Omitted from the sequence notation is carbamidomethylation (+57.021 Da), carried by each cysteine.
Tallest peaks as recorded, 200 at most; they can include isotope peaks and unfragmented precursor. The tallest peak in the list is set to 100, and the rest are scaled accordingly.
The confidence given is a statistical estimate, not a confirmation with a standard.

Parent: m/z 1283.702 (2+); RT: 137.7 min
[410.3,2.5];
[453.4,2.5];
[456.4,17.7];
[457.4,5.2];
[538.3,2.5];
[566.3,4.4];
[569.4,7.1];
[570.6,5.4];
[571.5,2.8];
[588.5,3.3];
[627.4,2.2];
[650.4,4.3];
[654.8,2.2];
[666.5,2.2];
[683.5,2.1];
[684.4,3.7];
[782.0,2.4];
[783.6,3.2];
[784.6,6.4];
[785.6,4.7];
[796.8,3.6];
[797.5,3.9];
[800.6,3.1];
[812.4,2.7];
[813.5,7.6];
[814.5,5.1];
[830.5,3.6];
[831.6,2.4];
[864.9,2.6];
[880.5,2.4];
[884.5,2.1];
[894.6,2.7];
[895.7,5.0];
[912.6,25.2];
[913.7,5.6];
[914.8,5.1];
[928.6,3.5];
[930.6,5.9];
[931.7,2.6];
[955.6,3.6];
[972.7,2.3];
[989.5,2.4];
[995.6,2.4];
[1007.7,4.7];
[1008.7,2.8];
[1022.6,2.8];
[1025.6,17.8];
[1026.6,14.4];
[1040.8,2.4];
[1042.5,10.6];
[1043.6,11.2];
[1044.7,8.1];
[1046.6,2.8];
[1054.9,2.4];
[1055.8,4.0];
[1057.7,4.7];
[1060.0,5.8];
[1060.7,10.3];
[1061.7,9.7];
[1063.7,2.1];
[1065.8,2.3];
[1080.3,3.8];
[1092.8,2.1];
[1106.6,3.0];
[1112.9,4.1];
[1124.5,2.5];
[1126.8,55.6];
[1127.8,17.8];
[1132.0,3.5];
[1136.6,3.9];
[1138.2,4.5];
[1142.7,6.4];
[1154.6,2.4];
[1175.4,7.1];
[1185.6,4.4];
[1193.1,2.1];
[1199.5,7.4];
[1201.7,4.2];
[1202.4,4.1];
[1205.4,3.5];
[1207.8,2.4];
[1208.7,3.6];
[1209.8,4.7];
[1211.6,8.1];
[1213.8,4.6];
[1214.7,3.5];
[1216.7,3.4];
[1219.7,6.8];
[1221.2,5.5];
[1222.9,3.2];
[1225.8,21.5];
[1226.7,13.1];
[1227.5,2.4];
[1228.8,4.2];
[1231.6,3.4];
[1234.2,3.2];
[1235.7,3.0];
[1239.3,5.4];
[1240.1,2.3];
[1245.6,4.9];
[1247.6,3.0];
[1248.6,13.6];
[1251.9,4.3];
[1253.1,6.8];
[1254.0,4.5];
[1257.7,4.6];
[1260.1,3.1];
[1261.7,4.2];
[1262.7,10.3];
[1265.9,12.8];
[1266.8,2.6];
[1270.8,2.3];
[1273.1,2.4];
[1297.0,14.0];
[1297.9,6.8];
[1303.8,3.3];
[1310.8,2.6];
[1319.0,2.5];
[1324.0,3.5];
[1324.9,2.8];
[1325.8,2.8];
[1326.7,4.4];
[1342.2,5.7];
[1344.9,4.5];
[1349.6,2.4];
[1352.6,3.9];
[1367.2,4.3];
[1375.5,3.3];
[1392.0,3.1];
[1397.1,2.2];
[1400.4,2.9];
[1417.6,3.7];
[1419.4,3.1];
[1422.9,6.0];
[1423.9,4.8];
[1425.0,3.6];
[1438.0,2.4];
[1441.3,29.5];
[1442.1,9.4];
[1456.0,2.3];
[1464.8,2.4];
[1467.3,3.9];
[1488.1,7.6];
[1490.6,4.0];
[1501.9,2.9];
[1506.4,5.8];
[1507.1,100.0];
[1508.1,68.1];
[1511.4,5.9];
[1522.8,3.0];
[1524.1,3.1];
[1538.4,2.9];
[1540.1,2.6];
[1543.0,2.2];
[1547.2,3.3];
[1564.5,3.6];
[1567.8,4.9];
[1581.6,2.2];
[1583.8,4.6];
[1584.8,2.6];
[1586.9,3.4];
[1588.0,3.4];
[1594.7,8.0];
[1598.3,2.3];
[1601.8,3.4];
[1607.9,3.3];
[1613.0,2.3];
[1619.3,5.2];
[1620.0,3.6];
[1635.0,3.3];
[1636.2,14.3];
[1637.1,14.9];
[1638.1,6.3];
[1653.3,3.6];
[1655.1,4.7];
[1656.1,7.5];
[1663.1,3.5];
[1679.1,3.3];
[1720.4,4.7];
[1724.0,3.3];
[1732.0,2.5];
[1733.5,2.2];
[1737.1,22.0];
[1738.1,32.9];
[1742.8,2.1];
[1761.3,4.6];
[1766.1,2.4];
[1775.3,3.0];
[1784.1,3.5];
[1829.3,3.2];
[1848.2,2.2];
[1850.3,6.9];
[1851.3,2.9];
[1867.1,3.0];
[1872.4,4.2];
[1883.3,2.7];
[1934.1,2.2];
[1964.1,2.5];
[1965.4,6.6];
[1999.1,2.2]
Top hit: FVELNNITEPLAVTIQTNLPPSR - confident
Mods: none | Molecular formula: C115H188N30O36 | Monoisotopic mass: 2565.3803 Da | Bond coverage: 13 of 22 | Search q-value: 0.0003 | Protein: mevalonate kinase (mvaK1, A0A0H3KEQ1) | Taxon: Staphylococcus aureus | Order not fixed by the main ion series: F1-N5, N6-I7, P10-L11, P20-R23
Ion assignments: y4 at 456.4, y4 isotope at 457.4, y5 at 569.4, y6 at 683.5, y7 at 784.6, b7-NH3 at 813.5, b7-NH3 isotope at 814.5, b7 at 830.5, b7 isotope at 831.6, y8 at 912.6, y9 at 1025.6, y9 isotope at 1026.6, b9-H2O at 1042.5, b9-NH3 at 1043.6, b9-NH3 isotope at 1044.7, b9 at 1060.7, y10 at 1126.8, y10 isotope at 1127.8, y11-H2O at 1207.8, y11 at 1225.8, y11 isotope at 1226.7, b11 at 1270.8, y12 at 1297.0, y12 isotope at 1297.9, y13-H2O at 1392.0, b13-H2O at 1422.9, y14 at 1507.1, y14 isotope at 1508.1, y15 at 1636.2, y15 isotope at 1637.1, b15 at 1655.1, y16 at 1737.1, b16-NH3 at 1766.1, y18 at 1964.1

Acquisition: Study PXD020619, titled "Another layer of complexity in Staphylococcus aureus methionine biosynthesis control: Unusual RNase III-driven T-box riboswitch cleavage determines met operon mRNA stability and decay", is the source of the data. Organism(s): Staphylococcus aureus subsp. aureus str. Newman. Recorded for this sample: strain: Newman; material: cells; medium: chemically defined medium without methionine; treatment: methionine addition after methionine deprivation; dose: 10 mM methionine; time: 60 min after methionine addition; method: Orbitrap Elite, label-free. The protease here was trypsin. Fragmentation was carried out by CID. Fragment masses are of low resolution, good to about 0.5 m/z.